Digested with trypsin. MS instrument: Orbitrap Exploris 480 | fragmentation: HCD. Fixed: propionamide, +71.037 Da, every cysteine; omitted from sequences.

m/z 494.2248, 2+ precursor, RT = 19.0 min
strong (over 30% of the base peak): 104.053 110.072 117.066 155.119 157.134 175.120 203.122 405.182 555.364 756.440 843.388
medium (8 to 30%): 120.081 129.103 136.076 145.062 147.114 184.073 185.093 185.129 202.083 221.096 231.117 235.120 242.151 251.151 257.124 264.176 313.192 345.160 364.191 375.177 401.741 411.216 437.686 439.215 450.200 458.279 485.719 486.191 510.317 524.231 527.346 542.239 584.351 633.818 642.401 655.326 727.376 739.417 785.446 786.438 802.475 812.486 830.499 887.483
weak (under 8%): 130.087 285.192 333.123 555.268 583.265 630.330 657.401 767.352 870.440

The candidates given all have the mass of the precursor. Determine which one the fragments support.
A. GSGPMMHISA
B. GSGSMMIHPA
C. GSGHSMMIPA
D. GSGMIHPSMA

Final answer: D, GSGMIHPSMA.

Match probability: 0.99
Peak assignments: y2+ at 221.096, y4+ at 405.182, y5+ at 542.239, y6+ at 655.326, y8+ at 843.388, b2+ at 145.062, b3+ at 202.083, b4+ at 333.123, b6+ at 583.265, b8+ at 767.352, y5-H2O+ at 524.231, b3-H2O+ at 184.073, b8-H2O++ at 375.177, a2+ at 117.066, precursor-NH3++ at 485.719, int(GMIH) at 439.215, imm M at 104.053, imm H at 110.072